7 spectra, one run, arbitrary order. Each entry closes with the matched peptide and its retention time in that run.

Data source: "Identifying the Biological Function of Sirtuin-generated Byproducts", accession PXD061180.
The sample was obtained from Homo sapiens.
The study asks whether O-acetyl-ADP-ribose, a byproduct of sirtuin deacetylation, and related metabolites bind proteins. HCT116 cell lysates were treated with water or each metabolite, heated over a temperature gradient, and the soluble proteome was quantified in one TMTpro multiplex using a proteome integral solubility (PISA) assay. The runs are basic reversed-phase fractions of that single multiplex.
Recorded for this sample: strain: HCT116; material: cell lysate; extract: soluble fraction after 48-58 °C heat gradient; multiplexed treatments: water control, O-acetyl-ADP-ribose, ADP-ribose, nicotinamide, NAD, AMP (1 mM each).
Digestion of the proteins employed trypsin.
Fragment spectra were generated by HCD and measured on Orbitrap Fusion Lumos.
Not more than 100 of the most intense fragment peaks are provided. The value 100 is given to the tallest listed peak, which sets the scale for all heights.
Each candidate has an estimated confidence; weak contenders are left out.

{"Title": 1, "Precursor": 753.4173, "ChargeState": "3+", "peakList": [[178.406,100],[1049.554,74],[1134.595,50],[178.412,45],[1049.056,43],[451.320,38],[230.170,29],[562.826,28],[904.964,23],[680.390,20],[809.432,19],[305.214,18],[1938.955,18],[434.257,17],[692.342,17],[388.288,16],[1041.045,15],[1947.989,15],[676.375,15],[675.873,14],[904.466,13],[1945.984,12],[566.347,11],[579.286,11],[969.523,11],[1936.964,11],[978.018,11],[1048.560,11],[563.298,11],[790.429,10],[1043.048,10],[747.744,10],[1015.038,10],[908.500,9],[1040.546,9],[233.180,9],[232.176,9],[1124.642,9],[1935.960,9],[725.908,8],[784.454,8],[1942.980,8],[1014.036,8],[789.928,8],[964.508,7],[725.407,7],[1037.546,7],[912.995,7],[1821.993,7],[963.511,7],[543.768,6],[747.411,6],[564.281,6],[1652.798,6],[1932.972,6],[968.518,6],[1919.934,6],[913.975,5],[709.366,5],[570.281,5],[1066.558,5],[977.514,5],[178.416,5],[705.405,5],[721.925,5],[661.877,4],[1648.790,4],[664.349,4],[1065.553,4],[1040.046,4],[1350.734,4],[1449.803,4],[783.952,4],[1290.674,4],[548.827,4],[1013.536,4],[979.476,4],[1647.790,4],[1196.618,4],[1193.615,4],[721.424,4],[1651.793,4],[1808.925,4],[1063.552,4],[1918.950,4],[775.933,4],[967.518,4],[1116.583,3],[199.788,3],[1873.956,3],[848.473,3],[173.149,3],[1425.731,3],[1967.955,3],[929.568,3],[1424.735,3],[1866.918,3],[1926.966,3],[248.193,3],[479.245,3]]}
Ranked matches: {"[+304.2071]-EEEK[+304.2071]PEVENDK[+304.2071]": "very strong, 99%"}
Ions assigned: 305.214 cleaved tag | 434.257 b1 | 451.320 y1 | 562.826 b4++ | 563.298 b2 | 566.347 y2 | 664.349 a3 | 675.873 b6++ | 676.375 b6++ M+1 | 680.390 y3 | 692.342 b3 | 725.407 b7++ | 725.908 b7++ M+1 | 747.411 precursor-H2O+++ | 747.744 precursor-NH3+++ | 783.952 y8++ | 789.928 b8++ | 790.429 b8++ M+1 | 809.432 y4 | 848.473 y9++ | 904.466 b10++ | 904.964 b10++ M+1 | 908.500 y5 | 912.995 y10++ | 1037.546 y6 | 1116.583 y7-H2O | 1124.642 b4 | 1134.595 y7 | 1350.734 b6 | 1449.803 b7
Recorded at 14.5 min

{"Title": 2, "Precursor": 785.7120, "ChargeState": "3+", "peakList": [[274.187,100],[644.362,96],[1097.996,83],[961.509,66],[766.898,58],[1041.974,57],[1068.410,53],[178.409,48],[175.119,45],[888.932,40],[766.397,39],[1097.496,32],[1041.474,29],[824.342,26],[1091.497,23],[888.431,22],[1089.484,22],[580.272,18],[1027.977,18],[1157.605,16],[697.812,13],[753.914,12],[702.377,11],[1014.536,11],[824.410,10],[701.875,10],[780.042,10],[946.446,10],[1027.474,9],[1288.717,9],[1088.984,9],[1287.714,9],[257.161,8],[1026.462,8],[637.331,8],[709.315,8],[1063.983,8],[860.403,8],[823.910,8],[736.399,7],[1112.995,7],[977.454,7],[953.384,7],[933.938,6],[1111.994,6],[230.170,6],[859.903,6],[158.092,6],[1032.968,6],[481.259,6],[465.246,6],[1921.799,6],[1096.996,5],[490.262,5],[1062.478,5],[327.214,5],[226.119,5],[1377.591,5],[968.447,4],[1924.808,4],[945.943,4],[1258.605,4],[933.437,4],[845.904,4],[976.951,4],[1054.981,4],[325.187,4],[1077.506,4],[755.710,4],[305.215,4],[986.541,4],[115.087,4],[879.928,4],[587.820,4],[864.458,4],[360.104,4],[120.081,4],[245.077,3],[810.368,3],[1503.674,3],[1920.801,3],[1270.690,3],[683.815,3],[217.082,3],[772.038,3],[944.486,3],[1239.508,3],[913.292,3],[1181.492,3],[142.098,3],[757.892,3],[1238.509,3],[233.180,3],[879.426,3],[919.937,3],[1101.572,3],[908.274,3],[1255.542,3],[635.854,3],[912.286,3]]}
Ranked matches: {"[+304.2071]-C[+57.0215]DEDEDIGRPQVFSEVR": "very strong, 99%"}
Ions assigned: 120.081 Imm-F | 158.092 y1-NH3 | 175.119 y1 | 217.082 internal-SE | 226.119 internal-PQ | 245.077 internal-DE | 257.161 y2-NH3 | 274.187 y2 | 305.215 cleaved tag | 325.187 internal-PQV | 327.214 internal-IGR | 360.104 internal-DED | 465.246 b1 | 481.259 y8++ | 490.262 y4 | 580.272 b2 | 587.820 y10++ | 635.854 y11-NH3++ | 637.331 y5 | 644.362 y11++ | 697.812 b9++ | 701.875 y12++ | 702.377 y12++ M+1 | 709.315 b3 | 736.399 y6 | 766.397 y13++ | 766.898 y13++ M+1 | 780.042 precursor-NH3+++ | 810.368 b11++ | 823.910 y14++ | 824.342 b4 | 824.410 y14++ M+1 | 859.903 b12++ | 860.403 b12++ M+1 | 864.458 y7 | 879.426 y15-H2O++ | 879.928 y15-H2O++ M+1 | 888.431 y15++ | 888.932 y15++ M+1 | 933.437 b13++ | 933.938 b13++ M+1 | 944.486 y8-NH3 | 945.943 y16++ | 946.446 y16++ M+1 | 953.384 b5 | 961.509 y8 | 968.447 b14-NH3++ | 976.951 b14++ | 977.454 b14++ M+1 | 1032.968 b15-NH3++ | 1041.474 b15++ | 1041.974 b15++ M+1 | 1068.410 b6 | 1157.605 y10-NH3 | 1181.492 b7 | 1238.509 b8 | 1239.508 b8 M+1 | 1270.690 y11-NH3 | 1287.714 y11 | 1288.717 y11 M+1 | 1377.591 b9-NH3
Recorded at 25.8 min

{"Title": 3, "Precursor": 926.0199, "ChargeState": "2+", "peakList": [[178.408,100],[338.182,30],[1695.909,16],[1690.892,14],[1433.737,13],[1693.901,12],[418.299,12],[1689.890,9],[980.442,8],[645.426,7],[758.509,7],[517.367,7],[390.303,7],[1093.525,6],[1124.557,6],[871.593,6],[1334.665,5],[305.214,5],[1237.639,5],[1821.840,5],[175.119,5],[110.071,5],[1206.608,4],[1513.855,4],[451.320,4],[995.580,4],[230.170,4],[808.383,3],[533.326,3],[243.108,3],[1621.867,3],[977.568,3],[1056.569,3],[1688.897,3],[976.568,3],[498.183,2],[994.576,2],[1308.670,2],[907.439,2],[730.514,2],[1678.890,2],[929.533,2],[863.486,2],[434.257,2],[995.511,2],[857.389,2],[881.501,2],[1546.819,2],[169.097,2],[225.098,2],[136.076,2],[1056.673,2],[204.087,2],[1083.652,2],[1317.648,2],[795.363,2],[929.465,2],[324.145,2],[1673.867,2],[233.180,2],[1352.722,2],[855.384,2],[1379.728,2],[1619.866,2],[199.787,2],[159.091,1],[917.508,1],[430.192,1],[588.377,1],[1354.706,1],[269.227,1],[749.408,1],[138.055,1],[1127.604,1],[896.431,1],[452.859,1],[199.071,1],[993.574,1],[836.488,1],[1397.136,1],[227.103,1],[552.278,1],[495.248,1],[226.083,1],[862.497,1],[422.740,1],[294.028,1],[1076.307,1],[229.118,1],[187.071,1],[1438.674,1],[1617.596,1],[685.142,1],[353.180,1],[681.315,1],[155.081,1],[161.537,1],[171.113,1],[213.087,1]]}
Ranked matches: {"[+304.2071]-IVQLLGQNEVDYR": "very strong, 99%"}
Ions assigned: 136.076 Imm-Y | 175.119 y1 | 305.214 cleaved tag | 338.182 y2 | 390.303 a1 | 418.299 b1 | 517.367 b2 | 552.278 y4 | 645.426 b3 | 681.315 y5 | 730.514 a4 | 758.509 b4 | 795.363 y6 | 871.593 b5 | 917.508 precursor-NH3++ | 980.442 y8 | 1056.673 b7 | 1093.525 y9 | 1206.608 y10 | 1317.648 y11-NH3 | 1334.665 y11 | 1433.737 y12 | 1513.855 b11
Recorded at 71.1 min

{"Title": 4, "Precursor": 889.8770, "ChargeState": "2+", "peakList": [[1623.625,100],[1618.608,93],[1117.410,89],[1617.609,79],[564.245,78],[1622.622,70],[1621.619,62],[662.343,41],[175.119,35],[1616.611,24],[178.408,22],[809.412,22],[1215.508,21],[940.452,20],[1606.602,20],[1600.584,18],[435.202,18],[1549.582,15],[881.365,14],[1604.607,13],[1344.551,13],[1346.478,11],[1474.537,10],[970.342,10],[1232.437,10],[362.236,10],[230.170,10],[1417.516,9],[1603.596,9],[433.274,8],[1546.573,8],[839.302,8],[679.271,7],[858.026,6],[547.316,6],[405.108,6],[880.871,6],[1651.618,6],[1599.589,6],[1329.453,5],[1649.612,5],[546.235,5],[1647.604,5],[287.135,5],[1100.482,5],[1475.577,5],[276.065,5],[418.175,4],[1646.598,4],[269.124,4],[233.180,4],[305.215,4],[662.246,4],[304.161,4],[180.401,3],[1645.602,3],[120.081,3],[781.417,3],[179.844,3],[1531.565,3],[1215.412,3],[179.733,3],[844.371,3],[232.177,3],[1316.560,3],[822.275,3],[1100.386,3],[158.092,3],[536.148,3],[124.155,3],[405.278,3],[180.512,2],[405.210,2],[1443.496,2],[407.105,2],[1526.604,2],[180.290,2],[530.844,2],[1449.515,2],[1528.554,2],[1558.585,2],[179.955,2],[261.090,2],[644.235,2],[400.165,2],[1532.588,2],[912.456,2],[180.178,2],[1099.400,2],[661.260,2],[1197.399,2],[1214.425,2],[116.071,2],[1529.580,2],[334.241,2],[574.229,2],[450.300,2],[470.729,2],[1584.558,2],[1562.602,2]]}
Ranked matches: {"[+304.2071]-GANDFMC[+57.0215]DEMER": "very strong, 99%"}
Ions assigned: 120.081 Imm-F | 158.092 y1-NH3 | 175.119 y1 | 261.090 internal-EM | 276.065 internal-C[+57.0215]D | 287.135 y2-NH3 | 304.161 y2 | 305.215 cleaved tag | 334.241 a1 | 362.236 b1 | 405.108 internal-C[+57.0215]DE | 405.278 a2 | 407.105 internal-MC[+57.0215]D | 418.175 y3-NH3 | 433.274 b2 | 435.202 y3 | 536.148 internal-MC[+57.0215]DE | 546.235 y4-H2O | 547.316 b3 | 564.245 y4 | 661.260 y5-H2O | 662.246 y5-NH3 | 662.343 b4 | 679.271 y5 | 781.417 a5 | 809.412 b5 | 822.275 y6-NH3 | 839.302 y6 | 880.871 precursor-H2O++ | 881.365 precursor-NH3++ | 912.456 a6 | 940.452 b6 | 970.342 y7 | 1099.400 y8-H2O | 1100.386 y8-NH3 | 1100.482 b7 | 1117.410 y8 | 1214.425 y9-H2O | 1215.412 y9-NH3 | 1215.508 b8 | 1232.437 y9 | 1316.560 a9 | 1329.453 y10-NH3 | 1344.551 b9 | 1346.478 y10 | 1417.516 y11
Recorded at 22.7 min

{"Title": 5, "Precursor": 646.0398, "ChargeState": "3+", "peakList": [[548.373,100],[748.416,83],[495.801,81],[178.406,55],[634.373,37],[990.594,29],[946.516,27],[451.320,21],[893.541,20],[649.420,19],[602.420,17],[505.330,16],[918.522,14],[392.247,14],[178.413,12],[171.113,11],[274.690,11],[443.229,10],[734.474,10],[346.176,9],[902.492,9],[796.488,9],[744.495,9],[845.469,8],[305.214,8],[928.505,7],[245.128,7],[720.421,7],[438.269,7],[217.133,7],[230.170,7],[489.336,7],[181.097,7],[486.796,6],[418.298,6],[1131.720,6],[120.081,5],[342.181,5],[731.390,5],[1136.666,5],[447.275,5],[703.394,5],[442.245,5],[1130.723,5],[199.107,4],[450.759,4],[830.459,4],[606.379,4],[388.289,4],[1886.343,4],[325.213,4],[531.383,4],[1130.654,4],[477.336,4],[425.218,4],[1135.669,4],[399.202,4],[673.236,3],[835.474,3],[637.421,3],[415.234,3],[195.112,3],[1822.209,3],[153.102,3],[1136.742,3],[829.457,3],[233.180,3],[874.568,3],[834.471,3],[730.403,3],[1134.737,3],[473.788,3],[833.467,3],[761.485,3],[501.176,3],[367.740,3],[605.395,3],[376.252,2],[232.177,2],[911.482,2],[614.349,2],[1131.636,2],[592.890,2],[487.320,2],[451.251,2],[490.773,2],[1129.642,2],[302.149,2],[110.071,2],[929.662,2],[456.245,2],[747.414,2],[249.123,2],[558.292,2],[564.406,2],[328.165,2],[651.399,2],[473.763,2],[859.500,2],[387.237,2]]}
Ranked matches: {"[+304.2071]-SLENPTPPFTPK[+304.2071]": "very strong, 99%"}
Ions assigned: 120.081 Imm-F | 171.113 internal-PT-CO | 181.097 internal-PT-H2O | 195.112 internal-PP | 199.107 internal-PT | 217.133 internal-PF-CO | 245.128 internal-PF | 249.123 internal-FT | 274.690 y2++ | 305.214 cleaved tag | 325.213 y3++ | 328.165 internal-PFT-H2O | 342.181 internal-PPF | 346.176 internal-PFT | 392.247 b1 | 438.269 y5-H2O++ | 443.229 internal-TPPF | 447.275 y5++ | 451.320 y1 | 477.336 a2 | 486.796 y6-H2O++ | 487.320 b2-H2O | 495.801 y6++ | 505.330 b2 | 548.373 y2 | 606.379 a3 | 634.373 b3 | 649.420 y3 | 720.421 a4 | 730.403 b4-H2O | 731.390 b4-NH3 | 748.416 b4 | 796.488 y4 | 845.469 b5 | 893.541 y5 | 918.522 a6 | 928.505 b6-H2O | 946.516 b6 | 990.594 y6
Recorded at 46.8 min

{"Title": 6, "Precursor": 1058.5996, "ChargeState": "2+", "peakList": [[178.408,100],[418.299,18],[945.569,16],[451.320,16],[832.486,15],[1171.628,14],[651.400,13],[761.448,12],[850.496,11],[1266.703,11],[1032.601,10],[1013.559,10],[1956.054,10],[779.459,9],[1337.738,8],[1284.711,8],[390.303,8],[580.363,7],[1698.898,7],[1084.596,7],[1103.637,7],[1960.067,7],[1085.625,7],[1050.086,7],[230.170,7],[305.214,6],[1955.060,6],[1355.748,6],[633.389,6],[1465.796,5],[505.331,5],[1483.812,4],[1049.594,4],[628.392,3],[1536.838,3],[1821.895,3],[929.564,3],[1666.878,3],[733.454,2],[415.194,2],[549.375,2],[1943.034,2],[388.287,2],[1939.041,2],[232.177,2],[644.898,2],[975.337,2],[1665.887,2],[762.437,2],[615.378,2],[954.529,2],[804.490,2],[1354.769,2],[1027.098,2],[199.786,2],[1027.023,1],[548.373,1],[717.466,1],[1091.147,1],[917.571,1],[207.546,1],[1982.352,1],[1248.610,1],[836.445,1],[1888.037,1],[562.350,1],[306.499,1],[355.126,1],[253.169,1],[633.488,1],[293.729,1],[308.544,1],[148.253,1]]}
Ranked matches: {"[+304.2071]-ISQQALSAYAQAEK[+304.2071]": "very strong, 99%"}
Ions assigned: 305.214 cleaved tag | 390.303 a1 | 415.194 internal-SQQA | 418.299 b1 | 451.320 y1 | 505.331 b2 | 562.350 y2-H2O | 580.363 y2 | 615.378 b3-H2O | 633.389 b3 | 651.400 y3 | 733.454 a4 | 761.448 b4 | 762.437 y4-NH3 | 779.459 y4 | 804.490 a5 | 832.486 b5 | 850.496 y5 | 917.571 a6 | 945.569 b6 | 1013.559 y6 | 1032.601 b7 | 1049.594 precursor-H2O++ | 1050.086 precursor-NH3++ | 1084.596 y7 | 1085.625 b8-H2O | 1103.637 b8 | 1171.628 y8 | 1266.703 b9 | 1284.711 y9 | 1337.738 b10 | 1355.748 y10 | 1465.796 b11 | 1483.812 y11 | 1536.838 b12 | 1665.887 b13 | 1666.878 b13 M+1 | 1698.898 y13
Recorded at 43.4 min

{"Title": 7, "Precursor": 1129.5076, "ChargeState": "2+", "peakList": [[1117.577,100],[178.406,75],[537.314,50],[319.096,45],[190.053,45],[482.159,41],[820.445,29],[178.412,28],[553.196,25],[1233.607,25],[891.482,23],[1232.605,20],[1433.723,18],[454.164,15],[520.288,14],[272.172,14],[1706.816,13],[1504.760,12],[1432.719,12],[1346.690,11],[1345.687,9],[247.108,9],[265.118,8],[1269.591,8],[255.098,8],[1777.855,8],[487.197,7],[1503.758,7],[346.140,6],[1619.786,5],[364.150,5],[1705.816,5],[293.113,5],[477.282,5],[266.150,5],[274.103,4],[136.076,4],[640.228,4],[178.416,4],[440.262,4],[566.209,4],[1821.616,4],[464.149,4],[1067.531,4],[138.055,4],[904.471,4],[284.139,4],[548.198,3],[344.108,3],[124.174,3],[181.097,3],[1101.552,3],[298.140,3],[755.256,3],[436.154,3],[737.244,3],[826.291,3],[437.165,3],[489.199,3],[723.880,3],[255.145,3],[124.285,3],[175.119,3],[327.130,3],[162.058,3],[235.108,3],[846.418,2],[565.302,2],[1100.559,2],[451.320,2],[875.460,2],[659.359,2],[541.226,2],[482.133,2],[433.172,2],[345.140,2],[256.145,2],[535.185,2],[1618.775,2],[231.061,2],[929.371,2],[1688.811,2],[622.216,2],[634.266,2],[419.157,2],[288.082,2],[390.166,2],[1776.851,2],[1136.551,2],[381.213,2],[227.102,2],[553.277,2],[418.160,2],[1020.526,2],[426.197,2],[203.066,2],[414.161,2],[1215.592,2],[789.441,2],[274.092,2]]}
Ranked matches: {"[+42.0106]-M[+15.9949]EYASDASLDPEAPWPPAPR": "very strong, 99%"}
Ions assigned: 136.076 Imm-Y | 162.058 a1 | 175.119 y1 | 190.053 b1 | 203.066 internal-SD | 227.102 internal-PE | 235.108 internal-YA | 255.098 b2-CH4SO | 255.145 y2-NH3 | 256.145 internal-PW-CO | 265.118 internal-EY-CO | 266.150 internal-PPA | 272.172 y2 | 274.103 internal-ASD | 284.139 internal-PW | 293.113 internal-EY | 298.140 internal-PEA | 319.096 b2 | 345.140 internal-ASDA | 346.140 internal-EYA-H2O | 364.150 internal-EYA | 418.160 b3-CH4SO | 437.165 internal-YASD | 440.262 y4 | 454.164 a3 | 464.149 b3-H2O | 482.159 b3 | 489.199 b4-CH4SO | 520.288 y5-NH3 | 535.185 b4-H2O | 537.314 y5 | 553.196 b4 | 622.216 b5-H2O | 640.228 b5 | 737.244 b6-H2O | 755.256 b6 | 820.445 y7 | 826.291 b7 | 891.482 y8 | 1020.526 y9 | 1100.559 y10-NH3 | 1117.577 y10 | 1232.605 y11 | 1233.607 y11 M+1 | 1345.687 y12 | 1346.690 y12 M+1 | 1432.719 y13 | 1433.723 y13 M+1 | 1503.758 y14 | 1618.775 y15 | 1705.816 y16 | 1776.851 y17
Recorded at 61.2 min